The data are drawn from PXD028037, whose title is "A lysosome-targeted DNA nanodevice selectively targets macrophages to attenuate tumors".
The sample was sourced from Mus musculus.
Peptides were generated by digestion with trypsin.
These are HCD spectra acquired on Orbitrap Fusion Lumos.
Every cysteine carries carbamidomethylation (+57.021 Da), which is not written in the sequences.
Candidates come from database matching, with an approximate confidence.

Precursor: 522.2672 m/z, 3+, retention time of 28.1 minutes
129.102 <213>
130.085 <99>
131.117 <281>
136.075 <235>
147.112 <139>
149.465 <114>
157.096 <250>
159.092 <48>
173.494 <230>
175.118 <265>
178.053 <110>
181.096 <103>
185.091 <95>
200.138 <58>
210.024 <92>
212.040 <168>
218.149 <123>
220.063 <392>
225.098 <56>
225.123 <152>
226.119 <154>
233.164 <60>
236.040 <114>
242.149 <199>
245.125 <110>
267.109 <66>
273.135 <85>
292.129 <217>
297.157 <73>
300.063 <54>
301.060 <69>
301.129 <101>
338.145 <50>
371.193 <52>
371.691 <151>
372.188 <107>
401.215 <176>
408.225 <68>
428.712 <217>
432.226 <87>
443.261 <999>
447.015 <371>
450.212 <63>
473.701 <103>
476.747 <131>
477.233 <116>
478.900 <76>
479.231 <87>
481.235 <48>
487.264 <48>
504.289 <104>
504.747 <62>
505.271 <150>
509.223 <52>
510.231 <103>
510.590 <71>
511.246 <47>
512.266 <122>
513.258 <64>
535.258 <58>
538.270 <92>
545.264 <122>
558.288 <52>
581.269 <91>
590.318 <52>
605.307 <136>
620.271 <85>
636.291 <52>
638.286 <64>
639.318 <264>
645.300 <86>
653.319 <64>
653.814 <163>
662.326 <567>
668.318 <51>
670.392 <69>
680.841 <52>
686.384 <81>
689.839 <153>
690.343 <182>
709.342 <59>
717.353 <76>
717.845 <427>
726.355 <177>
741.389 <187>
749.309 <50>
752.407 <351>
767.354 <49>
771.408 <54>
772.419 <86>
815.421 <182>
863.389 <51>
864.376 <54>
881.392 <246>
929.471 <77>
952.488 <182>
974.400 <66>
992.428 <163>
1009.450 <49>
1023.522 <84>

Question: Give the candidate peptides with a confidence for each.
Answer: LQNWAHEKDPQAK, high

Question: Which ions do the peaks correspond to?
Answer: 129.102 y1-H2O | 130.085 y1-NH3 | 147.112 y1 | 159.092 imm(W) | 200.138 y2-H2O | 218.149 y2 | 225.123 b2-NH3 | 242.149 b2 | 297.157 int. PQA | 338.145 int. AHE | 443.261 y4 | 476.747 y8++ | 509.223 int. NWAH | 510.231 int. HEKD | 512.266 y9++ | 558.288 y5 | 605.307 y10++ | 653.319 y11-H2O++ | 653.814 y11-NH3++ | 662.326 y11++ | 686.384 y6 | 717.353 y12-H2O++ | 717.845 y12-NH3++ | 726.355 y12++ | 815.421 y7 | 952.488 y8 | 1023.522 y9

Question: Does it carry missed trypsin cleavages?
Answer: 1 missed: after K8.

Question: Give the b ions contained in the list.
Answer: b2.